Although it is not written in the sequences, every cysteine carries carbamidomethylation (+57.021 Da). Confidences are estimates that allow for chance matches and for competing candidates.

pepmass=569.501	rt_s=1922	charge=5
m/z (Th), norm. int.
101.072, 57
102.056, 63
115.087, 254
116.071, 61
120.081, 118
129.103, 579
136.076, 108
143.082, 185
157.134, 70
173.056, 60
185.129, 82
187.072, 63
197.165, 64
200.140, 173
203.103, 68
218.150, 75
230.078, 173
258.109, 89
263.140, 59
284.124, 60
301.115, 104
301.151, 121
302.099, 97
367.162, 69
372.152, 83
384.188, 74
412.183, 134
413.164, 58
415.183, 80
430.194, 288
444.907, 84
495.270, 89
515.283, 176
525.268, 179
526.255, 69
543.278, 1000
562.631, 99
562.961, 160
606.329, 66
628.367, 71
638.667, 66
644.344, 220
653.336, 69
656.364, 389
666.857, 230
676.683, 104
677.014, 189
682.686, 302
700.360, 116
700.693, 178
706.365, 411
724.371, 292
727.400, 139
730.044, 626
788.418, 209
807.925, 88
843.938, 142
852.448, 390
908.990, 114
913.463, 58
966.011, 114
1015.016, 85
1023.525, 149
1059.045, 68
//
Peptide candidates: {"KGDELIAADNIQKDTIERRCEGLKA": 0.99}
Calculated mass: 2842.4607 Da; Explained intensity: 79%; Cleavages seen: 14 of 24; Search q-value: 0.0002; Precursor neutral mass: 2842.469 Da
Ion assignments: 101.07 (immonium Q), 102.06 (immonium E), 115.09 (int(AA-CO)), 143.08 (int(AA)), 157.13 (int(IA-CO)), 173.06 (int(GD)), 185.13 (int(IA)), 187.07 (int(AD)), 200.14 (y2-H2O), 218.15 (y2), 230.08 (int(DN)), 258.11 (int(AAD)), 263.14 (b5-H2O++), 284.12 (b3-NH3), 301.12 (int(ADN)), 301.15 (b3), 302.10 (int(GDE)), 372.15 (int(AADN)), 412.18 (b4-H2O), 413.16 (b4-NH3), 415.18 (int(GDEL)), 430.19 (b4), 444.91 (y11+++), 495.27 (y8++), 515.28 (a5), 525.27 (b5-H2O), 526.26 (b5-NH3), 543.28 (b5), 606.33 (y15+++), 628.37 (a6), 644.34 (y16+++), 656.36 (b6), 666.86 (y11++), 682.69 (y17+++), 706.37 (y18+++), 724.37 (y12++), 727.40 (b7), 730.04 (y19+++), 788.42 (y13++), 843.94 (y14-NH3++), 852.45 (y14++), 908.99 (y15++), 913.46 (b9), 966.01 (y16++), 1015.02 (y17-NH3++), 1023.53 (y17++), 1059.05 (y18++)

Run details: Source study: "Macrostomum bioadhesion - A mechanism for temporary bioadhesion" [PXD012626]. Sample organism: Macrostomum lignano. Experimental condition: strain: DV1; material: tail tissue; extract: deglycosylated. The proteins underwent Lys-N digestion. For these measurements the instrument was Q Exactive and fragmentation was done by HCD.